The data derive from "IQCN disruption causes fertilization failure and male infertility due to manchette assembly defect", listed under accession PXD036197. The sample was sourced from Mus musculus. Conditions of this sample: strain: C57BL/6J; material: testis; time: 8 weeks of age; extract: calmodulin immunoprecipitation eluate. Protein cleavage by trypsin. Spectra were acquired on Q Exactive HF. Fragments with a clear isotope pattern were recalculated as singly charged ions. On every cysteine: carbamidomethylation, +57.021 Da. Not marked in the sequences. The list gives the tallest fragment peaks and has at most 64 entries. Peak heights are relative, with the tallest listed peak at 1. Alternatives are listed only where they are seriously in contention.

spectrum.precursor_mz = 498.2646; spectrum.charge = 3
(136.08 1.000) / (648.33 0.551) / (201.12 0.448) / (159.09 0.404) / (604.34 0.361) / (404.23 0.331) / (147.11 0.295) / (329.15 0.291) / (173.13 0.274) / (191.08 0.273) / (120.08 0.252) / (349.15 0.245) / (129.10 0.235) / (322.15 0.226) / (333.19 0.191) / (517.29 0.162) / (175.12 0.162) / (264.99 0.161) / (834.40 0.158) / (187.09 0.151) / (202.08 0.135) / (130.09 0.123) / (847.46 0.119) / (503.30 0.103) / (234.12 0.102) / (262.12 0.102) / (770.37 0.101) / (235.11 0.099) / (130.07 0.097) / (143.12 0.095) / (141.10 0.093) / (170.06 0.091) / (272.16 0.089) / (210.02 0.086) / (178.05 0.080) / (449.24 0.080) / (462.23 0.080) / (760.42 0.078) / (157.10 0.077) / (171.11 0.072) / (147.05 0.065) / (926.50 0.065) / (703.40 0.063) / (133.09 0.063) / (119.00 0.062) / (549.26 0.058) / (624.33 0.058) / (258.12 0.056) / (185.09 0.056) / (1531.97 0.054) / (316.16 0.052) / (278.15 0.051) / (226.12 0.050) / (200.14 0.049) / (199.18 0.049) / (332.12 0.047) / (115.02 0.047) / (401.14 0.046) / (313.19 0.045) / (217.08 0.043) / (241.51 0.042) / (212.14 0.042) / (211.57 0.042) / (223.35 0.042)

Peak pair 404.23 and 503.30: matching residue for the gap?
Delta = 99.07; match: valine (V) (residue mass 99.07).

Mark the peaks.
{"147.11": "y1", "333.19": "y2", "404.23": "y3", "503.30": "y4", "604.34": "y5", "703.40": "y6", "760.42": "y7", "847.46": "y8", "201.12": "b2", "462.23": "b4", "549.26": "b5", "129.10": "y1-H2O", "130.09": "y1-NH3", "316.16": "y2-NH3", "926.50": "y9-H2O", "173.13": "a2", "272.16": "int. TVA", "349.15": "int. SNF", "120.08": "imm(F)", "159.09": "imm(W)"}

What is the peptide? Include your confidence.
  ISNFSPSGVTVAWK	99%

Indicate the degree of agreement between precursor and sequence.
A theoretical m/z of 498.2647 puts the error at -0.1 ppm.

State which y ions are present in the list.
y1, y2, y3, y4, y5, y6, y7 and y8.